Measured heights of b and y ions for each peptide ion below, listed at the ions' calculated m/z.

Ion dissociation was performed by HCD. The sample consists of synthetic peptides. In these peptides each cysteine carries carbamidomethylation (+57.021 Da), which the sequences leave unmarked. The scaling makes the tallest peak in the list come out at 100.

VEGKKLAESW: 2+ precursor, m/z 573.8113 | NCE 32
205.097 100 y1
229.118 59 b2
286.140 9 b3
292.129 97 y2
459.756 45 y8²⁺
471.766 18 b9²⁺
524.277 52 y9²⁺
655.414 18 b6
726.451 12 b7
733.388 24 y6
855.493 50 b8
861.483 8 y7
918.504 94 y8
1047.547 33 y9

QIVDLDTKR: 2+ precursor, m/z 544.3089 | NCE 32
175.119 20 y1
242.150 20 b2
260.148 1 y4²⁺
303.214 3 y2
316.690 10 y5²⁺
341.218 3 b3
374.203 16 y6²⁺
404.262 29 y3
423.738 20 y7²⁺
456.245 1 b4
480.280 3 y8²⁺
519.289 32 y4
632.373 45 y5
747.400 74 y6
846.468 100 y7
959.552 4 y8

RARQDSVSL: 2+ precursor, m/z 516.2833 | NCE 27
132.102 4 y1
219.134 17 y2
228.146 1 b2
256.656 3 b4²⁺
314.170 100 b5²⁺
357.686 10 b6²⁺
384.247 2 b3
407.220 10 b7²⁺
450.736 16 b8²⁺
627.332 1 b5
875.458 2 y8

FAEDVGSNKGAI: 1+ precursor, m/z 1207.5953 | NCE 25
388.255 33 y4
463.182 12 b4
502.298 31 y5
562.251 15 b5
589.330 19 y6
619.272 8 b6
646.352 71 y7
745.420 52 y8
820.347 19 b8
860.447 27 y9
948.442 46 b9
989.490 18 y10
1005.464 46 b10
1076.501 100 b11

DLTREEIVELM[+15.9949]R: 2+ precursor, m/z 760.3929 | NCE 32
175.119 65 y1
229.118 20 b2
322.154 4 y2
330.166 8 b3
429.222 4 b7²⁺
435.238 26 y3
478.756 5 b8²⁺
486.267 14 b4
543.277 7 b9²⁺
564.281 9 y4
595.814 4 y9²⁺
615.310 8 b5
646.337 6 y10²⁺
663.349 15 y5
702.879 100 y11²⁺
744.352 30 b6
776.433 13 y6
857.436 23 b7
905.476 8 y7
956.505 25 b8
1034.519 9 y8
1085.547 59 b9
1198.631 17 b10
1345.667 3 b11

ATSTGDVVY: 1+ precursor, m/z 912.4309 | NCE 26
173.092 3 b2
281.150 9 y2
361.172 3 b4
418.193 4 b5
533.220 53 b6
632.289 100 b7
653.314 8 y6
731.357 69 b8
740.346 7 y7

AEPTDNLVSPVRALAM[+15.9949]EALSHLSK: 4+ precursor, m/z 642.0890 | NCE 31
147.113 4 y1
201.087 46 b2
234.145 6 y2
342.706 3 y6²⁺
347.229 4 y3
378.224 4 y7²⁺
442.745 3 y8²⁺
484.288 5 y4
516.263 5 y9²⁺
546.971 6 y15³⁺
551.782 2 y10²⁺
571.320 20 y5
575.982 7 y16³⁺
609.005 5 y17³⁺
640.336 10 b12²⁺
646.700 2 y18³⁺
684.404 27 y6
684.714 2 y19³⁺
721.893 2 y13²⁺
723.056 7 y20³⁺
740.376 4 b21³⁺
755.441 11 y7
756.739 4 y21³⁺
771.427 2 y14²⁺
789.090 100 y22³⁺
819.953 28 y15²⁺
841.433 5 b16²⁺
863.469 58 y16²⁺
884.484 8 y8
913.004 28 y17²⁺
969.546 4 y18²⁺
1026.567 4 y19²⁺
1084.081 7 y20²⁺
1102.556 2 y10
1134.604 5 y21²⁺

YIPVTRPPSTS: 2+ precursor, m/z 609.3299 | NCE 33
106.050 4 y1
207.098 6 y2
277.155 11 b2
294.130 1 y3
374.207 1 b3
391.182 1 y4
422.730 1 y8²⁺
471.256 100 y9²⁺
488.235 17 y5
527.798 1 y10²⁺
644.336 5 y6
730.425 1 b6
745.384 63 y7
844.452 22 y8
941.505 76 y9

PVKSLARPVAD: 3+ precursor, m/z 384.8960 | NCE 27
134.045 100 y1
197.128 30 b2
205.082 28 y2
263.173 1 b5²⁺
325.223 5 b3
376.742 34 b7²⁺
401.203 3 y4
412.255 18 b4
425.269 19 b8²⁺
474.803 97 b9²⁺
478.780 4 y9²⁺
510.322 50 b10²⁺
525.340 1 b5
528.314 2 y10²⁺
557.304 8 y5
596.377 9 b6
628.341 13 y6
752.478 25 b7
828.457 7 y8
948.599 1 b9

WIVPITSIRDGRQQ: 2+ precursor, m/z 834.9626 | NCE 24
147.076 100 y1
300.171 39 b2
399.239 10 b3
488.258 81 y4
603.284 8 y5
635.847 32 y11²⁺
685.381 9 y12²⁺
697.899 18 b12²⁺
761.928 26 b13²⁺
1181.668 60 b10
1270.686 14 y11

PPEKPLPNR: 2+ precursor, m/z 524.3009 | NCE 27
175.119 10 y1
195.113 4 b2
324.155 10 b3
362.727 4 y6²⁺
386.215 4 y3
427.248 6 y7²⁺
452.250 22 b4
475.775 100 y8²⁺
596.352 57 y5
724.446 10 y6
853.489 8 y7
873.483 4 b8
950.542 19 y8

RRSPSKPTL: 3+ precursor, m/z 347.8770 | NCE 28
132.102 23 y1
157.108 6 b2²⁺
200.624 7 b3²⁺
233.150 6 y2
292.667 9 b5²⁺
330.202 6 y3
356.714 100 b6²⁺
365.211 1 y7²⁺
405.241 9 b7²⁺
443.261 2 y8²⁺
455.764 22 b8²⁺
545.329 2 y5
584.326 4 b5
642.382 2 y6
712.421 3 b6

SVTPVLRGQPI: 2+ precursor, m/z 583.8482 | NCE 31
132.102 1 y1
187.108 62 b2
229.155 85 y2
288.155 31 b3
385.208 1 b4
391.748 2 y7²⁺
414.235 1 y4
440.274 80 y8²⁺
469.775 1 b9²⁺
484.277 1 b5
490.798 39 y9²⁺
518.301 1 b10²⁺
570.336 7 y5
683.420 16 y6
753.462 7 b7
782.488 13 y7
810.483 1 b8
879.541 100 y8
938.542 27 b9
980.589 26 y9

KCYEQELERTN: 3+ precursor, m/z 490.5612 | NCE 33
133.061 72 y1
234.108 7 y2
289.133 10 b2
291.123 3 b4²⁺
316.672 9 y5²⁺
355.152 5 b5²⁺
390.210 28 y3
452.196 23 b3
519.252 100 y4
581.239 24 b4
632.336 68 y5
709.297 13 b5
761.379 21 y6
838.340 12 b6